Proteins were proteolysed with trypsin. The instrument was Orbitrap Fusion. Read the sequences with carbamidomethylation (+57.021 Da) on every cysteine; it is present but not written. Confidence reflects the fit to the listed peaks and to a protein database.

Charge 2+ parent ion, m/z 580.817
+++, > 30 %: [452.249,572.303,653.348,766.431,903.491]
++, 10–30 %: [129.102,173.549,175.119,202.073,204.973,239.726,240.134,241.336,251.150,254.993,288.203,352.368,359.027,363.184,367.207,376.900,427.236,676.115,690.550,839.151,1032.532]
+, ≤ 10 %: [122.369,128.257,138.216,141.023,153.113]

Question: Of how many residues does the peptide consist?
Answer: Residues: 9.

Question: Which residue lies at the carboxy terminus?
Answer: Arginine, R.

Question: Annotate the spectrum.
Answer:
* 175.119 = y1
* 288.203 = y2
* 653.348 = y5
* 766.431 = y6
* 903.491 = y7
* 452.249 = y7++
* 1032.532 = y8
* 240.134 = b2-H2O
* 367.207 = a3
* 572.303 = parent-NH3++
* 251.150 = HL internal

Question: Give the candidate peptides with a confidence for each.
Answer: KEHLNNHIR [0.99]

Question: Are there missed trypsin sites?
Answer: Count: 1. Location: after K1.

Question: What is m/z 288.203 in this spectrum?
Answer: The ion observed at m/z 288.203 is y2. It represents the last 2 residues (IR), charge 1+.

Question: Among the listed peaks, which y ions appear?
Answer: y1, y2, y5, y6, y7 and y8.